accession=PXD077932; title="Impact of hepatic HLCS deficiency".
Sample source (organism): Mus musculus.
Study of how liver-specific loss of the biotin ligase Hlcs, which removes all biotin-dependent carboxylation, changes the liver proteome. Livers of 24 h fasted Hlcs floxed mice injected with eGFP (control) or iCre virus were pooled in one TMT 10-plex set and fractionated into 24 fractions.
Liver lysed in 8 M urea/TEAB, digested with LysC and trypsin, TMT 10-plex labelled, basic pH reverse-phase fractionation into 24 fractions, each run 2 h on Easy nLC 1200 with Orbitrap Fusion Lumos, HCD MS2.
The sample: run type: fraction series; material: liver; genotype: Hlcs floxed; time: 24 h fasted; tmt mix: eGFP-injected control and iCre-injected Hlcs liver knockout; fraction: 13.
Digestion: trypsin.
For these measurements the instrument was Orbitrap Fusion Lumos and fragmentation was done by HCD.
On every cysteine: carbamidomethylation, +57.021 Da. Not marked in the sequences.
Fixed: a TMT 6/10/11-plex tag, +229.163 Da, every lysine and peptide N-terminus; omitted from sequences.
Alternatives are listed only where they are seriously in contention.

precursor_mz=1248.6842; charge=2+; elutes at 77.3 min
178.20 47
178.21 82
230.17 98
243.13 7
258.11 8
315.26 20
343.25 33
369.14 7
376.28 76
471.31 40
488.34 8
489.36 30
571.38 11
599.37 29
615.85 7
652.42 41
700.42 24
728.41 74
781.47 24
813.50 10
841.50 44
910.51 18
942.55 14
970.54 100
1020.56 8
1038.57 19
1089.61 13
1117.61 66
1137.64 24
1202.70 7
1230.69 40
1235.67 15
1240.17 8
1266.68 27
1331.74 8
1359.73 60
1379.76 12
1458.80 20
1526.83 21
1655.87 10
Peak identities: [(376.28, "y1 +K"), (489.36, "y2 +I"), (652.42, "y3 +Y"), (781.47, "y4 +E"), (910.51, "y5 +E"), (1038.57, "y6 +Q"), (1137.64, "y7 +V"), (1266.68, "y8 +E"), (1379.76, "y9 +L"), (1526.83, "y10 +F"), (1655.87, "y11 +E"), (343.25, "b1 +L"), (471.31, "b2 +Q"), (599.37, "b3 +Q"), (728.41, "b4 +E"), (841.50, "b5 +L"), (970.54, "b6 +E"), (1117.61, "b7 +F"), (1230.69, "b8 +L"), (1359.73, "b9 +E"), (1458.80, "b10 +V"), (1020.56, "y6-H2O"), (315.26, "a1"), (571.38, "a3"), (700.42, "a4"), (813.50, "a5"), (942.55, "a6"), (1089.61, "a7"), (1202.70, "a8"), (1331.74, "a9"), (1240.17, "precursor-NH3²⁺"), (243.13, "internal-EL"), (258.11, "internal-QE"), (230.17, "tag ion")]
ID: LQQELEFLEVQEEYIK
P(correct): 99%
Mods: only the fixed ones
Formula: C109[13C]8H184N22[15N]2O35
Calculated monoisotopic mass: 2495.3565 Da
Matched intensity: 86%
Protein: 26S proteasome regulatory subunit 6B (Psmc4, P54775)
Location: 47-62
Order taken from the database: none